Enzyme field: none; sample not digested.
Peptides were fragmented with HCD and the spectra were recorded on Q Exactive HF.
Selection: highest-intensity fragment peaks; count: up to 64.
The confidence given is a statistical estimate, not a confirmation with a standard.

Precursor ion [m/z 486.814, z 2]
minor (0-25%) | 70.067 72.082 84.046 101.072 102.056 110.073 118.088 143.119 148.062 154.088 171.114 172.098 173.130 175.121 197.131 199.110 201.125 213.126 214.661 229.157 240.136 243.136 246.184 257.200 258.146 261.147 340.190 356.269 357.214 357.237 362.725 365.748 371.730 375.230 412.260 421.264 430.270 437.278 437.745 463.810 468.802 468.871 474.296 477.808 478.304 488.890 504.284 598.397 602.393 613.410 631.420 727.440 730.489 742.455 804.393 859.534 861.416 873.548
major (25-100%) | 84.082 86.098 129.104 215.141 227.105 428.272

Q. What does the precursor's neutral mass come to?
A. Mass (neutral) 971.613 Da, computed as (m/z − 1.00728) × 2.

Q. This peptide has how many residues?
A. The peptide has 8 residues.

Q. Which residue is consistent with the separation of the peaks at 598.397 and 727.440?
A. For a gap of 129.043, the match is glutamate (E), with residue mass 129.043.

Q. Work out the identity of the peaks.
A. 118.088 -> y1, 246.184 -> y2, 375.230 -> y3, 474.296 -> y4, 602.393 -> y5, 730.489 -> y6, 365.748 -> y6++, 859.534 -> y7, 430.270 -> y7++, 243.136 -> b2, 598.397 -> b5, 727.440 -> b6, 428.272 -> b7++, 229.157 -> y2-NH3, 357.214 -> y3-H2O, 357.237 -> y6-NH3++, 421.264 -> y7-H2O++, 215.141 -> a2, 477.808 -> parent-H2O++, 478.304 -> parent-NH3++, 240.136 -> internal EK-H2O, 257.200 -> internal KK, 258.146 -> internal EK, 356.269 -> internal KKV, 72.082 -> immonium V, 84.046 -> immonium E-H2O, 84.082 -> immonium K-NH3, 86.098 -> immonium L/I, 102.056 -> immonium E

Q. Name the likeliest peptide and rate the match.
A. LEKKVEKV
Conf.: 0.99